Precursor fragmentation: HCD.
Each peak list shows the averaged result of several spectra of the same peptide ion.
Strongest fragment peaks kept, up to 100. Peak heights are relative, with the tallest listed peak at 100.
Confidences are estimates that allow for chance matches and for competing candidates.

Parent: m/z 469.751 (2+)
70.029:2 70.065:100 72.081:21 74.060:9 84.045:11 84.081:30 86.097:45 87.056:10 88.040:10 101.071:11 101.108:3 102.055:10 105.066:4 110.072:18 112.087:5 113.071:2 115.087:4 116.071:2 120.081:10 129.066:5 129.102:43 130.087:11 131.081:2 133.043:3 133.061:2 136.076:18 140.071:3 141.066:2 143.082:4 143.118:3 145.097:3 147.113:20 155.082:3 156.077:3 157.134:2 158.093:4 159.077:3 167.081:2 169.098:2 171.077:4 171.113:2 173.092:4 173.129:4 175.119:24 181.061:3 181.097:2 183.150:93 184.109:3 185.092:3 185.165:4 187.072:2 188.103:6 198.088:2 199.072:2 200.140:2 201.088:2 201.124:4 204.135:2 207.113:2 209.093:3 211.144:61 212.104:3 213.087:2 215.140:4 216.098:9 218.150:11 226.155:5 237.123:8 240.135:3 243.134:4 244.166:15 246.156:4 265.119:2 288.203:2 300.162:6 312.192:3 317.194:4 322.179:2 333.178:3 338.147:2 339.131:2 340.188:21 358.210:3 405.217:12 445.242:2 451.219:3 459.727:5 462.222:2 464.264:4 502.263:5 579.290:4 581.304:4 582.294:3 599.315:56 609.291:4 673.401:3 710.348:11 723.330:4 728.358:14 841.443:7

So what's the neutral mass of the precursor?
937.487 Da, found by subtracting 1.00728 from the m/z and multiplying the difference by 2.

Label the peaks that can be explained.
y1 +K (147.113); y2 +P (244.166); y3 +N (358.210); y4 +S (445.242); y5 +G (502.263); y6 +P (599.315); y6^2+ (300.162); y7 +E (728.358); y8 +L (841.443); b2 +PL (211.144); b3 +E (340.188); y1-H2O (129.102); y1-NH3 (130.087); y2-H2O (226.155); y6-NH3 (582.294); y7-H2O (710.348); b3-H2O (322.179); a2 (183.150); a3 (312.192); internal-PG (155.082); internal-NP-CO (184.109); internal-NP (212.104); internal-LE-CO (215.140); internal-LE (243.134); imm(P) (70.065); imm(E-H2O) (84.045); imm(K-NH3) (84.081); imm(L/I) (86.097); imm(N) (87.056); imm(K) (101.108); imm(E) (102.055)

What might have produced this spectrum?
PLEPGSNPK [99%]

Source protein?
Elongation factor G (fusA, P0A6M8), residues 524 to 532.

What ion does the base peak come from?
The ion imm(P) gives the peak at m/z 70.065; it corresponds to the immonium ion of proline.